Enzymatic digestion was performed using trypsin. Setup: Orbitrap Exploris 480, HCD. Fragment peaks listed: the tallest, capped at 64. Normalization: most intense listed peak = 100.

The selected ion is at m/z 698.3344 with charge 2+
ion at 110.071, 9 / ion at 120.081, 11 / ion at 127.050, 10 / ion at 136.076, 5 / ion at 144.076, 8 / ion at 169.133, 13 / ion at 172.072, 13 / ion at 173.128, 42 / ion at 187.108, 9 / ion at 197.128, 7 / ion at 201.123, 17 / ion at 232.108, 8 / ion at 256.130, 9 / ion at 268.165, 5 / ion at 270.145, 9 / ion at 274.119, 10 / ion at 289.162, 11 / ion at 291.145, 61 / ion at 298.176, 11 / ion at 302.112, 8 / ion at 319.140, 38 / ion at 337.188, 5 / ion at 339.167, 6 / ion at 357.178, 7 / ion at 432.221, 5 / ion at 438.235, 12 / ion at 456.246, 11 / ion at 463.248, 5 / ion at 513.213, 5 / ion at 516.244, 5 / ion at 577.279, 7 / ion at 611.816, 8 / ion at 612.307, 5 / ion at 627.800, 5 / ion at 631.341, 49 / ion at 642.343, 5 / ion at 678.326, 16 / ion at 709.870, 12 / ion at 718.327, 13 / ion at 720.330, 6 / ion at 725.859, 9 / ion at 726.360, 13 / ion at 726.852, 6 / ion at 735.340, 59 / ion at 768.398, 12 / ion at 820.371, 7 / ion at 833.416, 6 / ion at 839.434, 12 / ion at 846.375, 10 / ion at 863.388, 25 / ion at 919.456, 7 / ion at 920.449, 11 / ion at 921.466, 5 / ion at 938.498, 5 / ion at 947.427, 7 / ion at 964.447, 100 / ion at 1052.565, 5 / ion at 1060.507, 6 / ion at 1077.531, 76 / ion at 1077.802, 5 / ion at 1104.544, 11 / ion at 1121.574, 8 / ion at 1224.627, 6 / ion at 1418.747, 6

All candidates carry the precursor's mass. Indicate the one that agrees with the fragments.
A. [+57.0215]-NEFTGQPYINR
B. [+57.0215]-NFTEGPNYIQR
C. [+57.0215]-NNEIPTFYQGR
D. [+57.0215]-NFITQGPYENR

The peptide is [+57.0215]-NFITQGPYENR (D).

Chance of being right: 0.85
Peak identities: 120.081: F immonium | 136.076: Y immonium | 144.076: a1 | 172.072: b1 | 289.162: y2 | 291.145: a2 | 302.112: b2-17 | 319.140: b2 | 432.221: b3 | 516.244: b4-17 | 678.326: y5 | 735.340: y6 | 846.375: y7-17 | 947.427: y8-17 | 964.447: y8 | 1060.507: y9-17 | 1077.531: y9